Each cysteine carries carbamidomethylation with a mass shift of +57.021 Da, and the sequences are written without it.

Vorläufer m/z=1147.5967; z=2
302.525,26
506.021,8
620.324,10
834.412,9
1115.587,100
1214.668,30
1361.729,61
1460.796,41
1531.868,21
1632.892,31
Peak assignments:
| m/z | ion |
|---|---|
| 620.324 | y5 |
| 1115.587 | y10 |
| 1214.668 | y11 |
| 1361.729 | y12 |
| 1460.796 | y13 |
| 1531.868 | y14 |
| 1632.892 | y15 |
| 834.412 | b9 |
Suggested sequence: AYLDAGATAVFVPGILDMNVTR
Conf.: 0.90
Runners-up: n/a
Modified residues: none
Elemental formula: C103H164N26O31S
Calculated monoisotopic mass: 2293.1777 Da
Precursor mass error: +0.5 ppm
Backbone bonds with an ion: 7 of 21
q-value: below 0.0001
Precursor neutral mass: 2293.179 Da
Stretches of unproven order: A1-A7, P13-D17, M18-R22

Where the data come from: Taxonomy: Microbacterium sp. Conditions of this sample: strain: HG3. Enzyme: trypsin. Note that the instrument was Q Exactive HF.